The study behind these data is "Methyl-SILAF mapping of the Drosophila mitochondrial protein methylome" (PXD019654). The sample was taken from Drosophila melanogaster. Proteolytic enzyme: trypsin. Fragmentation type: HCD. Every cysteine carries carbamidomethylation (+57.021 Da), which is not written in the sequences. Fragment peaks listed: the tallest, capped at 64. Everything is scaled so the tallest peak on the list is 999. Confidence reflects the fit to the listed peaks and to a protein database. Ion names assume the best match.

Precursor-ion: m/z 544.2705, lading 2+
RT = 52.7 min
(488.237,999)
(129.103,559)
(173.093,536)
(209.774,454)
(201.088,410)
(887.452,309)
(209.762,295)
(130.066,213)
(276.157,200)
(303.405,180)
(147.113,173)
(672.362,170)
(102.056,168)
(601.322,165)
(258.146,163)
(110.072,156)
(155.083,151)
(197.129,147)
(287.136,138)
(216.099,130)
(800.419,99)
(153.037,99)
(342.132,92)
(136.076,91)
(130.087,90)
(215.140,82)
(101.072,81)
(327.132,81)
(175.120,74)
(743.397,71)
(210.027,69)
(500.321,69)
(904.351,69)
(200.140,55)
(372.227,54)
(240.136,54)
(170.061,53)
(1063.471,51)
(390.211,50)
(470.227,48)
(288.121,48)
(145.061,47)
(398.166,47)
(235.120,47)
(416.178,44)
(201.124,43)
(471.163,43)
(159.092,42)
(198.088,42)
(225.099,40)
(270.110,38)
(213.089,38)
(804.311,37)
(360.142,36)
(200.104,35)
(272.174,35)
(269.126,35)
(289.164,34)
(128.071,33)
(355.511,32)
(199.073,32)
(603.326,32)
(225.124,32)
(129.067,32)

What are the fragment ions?
* 101.072 = internal GA-CO
* 102.056 = imm. E
* 129.067 = internal GA
* 129.103 = y1-H2O
* 130.087 = y1-NH3
* 145.061 = internal SG
* 147.113 = y1
* 173.093 = a2
* 198.088 = internal SGA-H2O
* 200.104 = internal GAA
* 201.088 = b2
* 213.089 = internal PD
* 216.099 = internal SGA
* 258.146 = y2-H2O
* 270.110 = b3-H2O
* 276.157 = y2
* 287.136 = internal SGAA
* 288.121 = b3
* 327.132 = b4-H2O
* 342.132 = internal PDE
* 398.166 = b5-H2O
* 416.178 = b5
* 470.227 = y4-H2O
* 488.237 = y4
* 601.322 = y5
* 672.362 = y6
* 743.397 = y7
* 800.419 = y8
* 887.452 = y9

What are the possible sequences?
AESGAAIPDEK - 99%